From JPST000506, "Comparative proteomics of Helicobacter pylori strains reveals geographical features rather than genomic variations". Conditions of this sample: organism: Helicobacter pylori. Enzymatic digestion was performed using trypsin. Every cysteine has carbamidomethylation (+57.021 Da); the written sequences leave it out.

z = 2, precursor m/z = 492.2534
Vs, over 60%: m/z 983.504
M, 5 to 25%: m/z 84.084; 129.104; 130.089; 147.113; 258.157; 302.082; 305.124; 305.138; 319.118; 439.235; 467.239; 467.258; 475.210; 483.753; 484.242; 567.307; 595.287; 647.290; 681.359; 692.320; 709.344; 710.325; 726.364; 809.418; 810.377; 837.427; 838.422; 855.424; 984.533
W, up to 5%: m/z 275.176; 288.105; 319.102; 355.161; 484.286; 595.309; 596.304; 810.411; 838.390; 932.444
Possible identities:
- RFYQNQK (90%)
PTMs: none
Theoretical neutral mass: 982.4985 Da
Cleavages seen: 4 of 6
Assignments:
147.113: y1
275.176: y2
467.239: b3
595.309: b4
709.344: b5
129.104: y1-H2O
810.377: y6-NH3
692.320: b5-NH3
567.307: a4
483.753: parent-NH3 2+
983.504: parent